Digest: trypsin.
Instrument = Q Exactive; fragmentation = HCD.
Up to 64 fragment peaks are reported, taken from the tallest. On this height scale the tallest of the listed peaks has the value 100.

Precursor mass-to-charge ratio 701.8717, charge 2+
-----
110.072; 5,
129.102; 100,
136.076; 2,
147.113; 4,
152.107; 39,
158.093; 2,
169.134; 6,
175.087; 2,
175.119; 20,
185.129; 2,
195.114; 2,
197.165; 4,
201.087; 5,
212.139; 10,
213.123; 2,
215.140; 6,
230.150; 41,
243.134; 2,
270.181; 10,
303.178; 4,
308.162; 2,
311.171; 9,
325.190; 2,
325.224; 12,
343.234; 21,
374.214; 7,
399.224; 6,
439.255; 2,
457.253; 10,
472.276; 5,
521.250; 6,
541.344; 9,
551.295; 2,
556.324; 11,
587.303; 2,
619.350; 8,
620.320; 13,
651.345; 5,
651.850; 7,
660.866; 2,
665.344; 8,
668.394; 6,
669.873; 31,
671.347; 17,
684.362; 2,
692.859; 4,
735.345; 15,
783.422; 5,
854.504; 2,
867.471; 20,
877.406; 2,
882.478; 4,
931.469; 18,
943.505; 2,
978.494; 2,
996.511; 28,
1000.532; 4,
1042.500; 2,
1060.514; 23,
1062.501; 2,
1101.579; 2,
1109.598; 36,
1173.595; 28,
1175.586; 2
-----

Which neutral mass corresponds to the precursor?
1401.729 Da, calculated as (m/z − 1.00728) × 2.

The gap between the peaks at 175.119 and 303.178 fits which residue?
Gap 128.059: glutamine (Q), residue mass 128.059.

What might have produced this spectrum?
TKLEK[Crotonyl]DVM[Oxidation]AQR
Match confidence: firm

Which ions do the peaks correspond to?
m/z 175.119: y1
m/z 303.178: y2
m/z 374.214: y3
m/z 521.250: y4
m/z 620.320: y5
m/z 735.345: y6
m/z 931.469: y7
m/z 1060.514: y8
m/z 1173.595: y9
m/z 587.303: y9++
m/z 651.345: y10++
m/z 230.150: b2
m/z 343.234: b3
m/z 472.276: b4
m/z 668.394: b5
m/z 783.422: b6
m/z 158.093: y1-NH3
m/z 457.253: y4-CH4SO
m/z 556.324: y5-CH4SO
m/z 671.347: y6-CH4SO
m/z 867.471: y7-CH4SO
m/z 996.511: y8-CH4SO
m/z 1042.500: y8-H2O
m/z 1109.598: y9-CH4SO
m/z 619.350: y10-CH4SO++
m/z 212.139: b2-H2O
m/z 213.123: b2-NH3
m/z 325.224: b3-H2O
m/z 669.873: prec-CH4SO++
m/z 692.859: prec-H2O++
m/z 439.255: internal-LEK[Crotonyl]
m/z 651.850: y10++ M+1

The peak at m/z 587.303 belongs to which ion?
m/z 587.303: y9++, the last 9 residues (LEKDVMAQR), charge 2+.

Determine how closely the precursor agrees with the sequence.
A theoretical m/z of 701.8716 puts the error at +0.2 ppm.

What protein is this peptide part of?
Chaperone protein Skp (skp, P0AEU9), residues 81 to 91.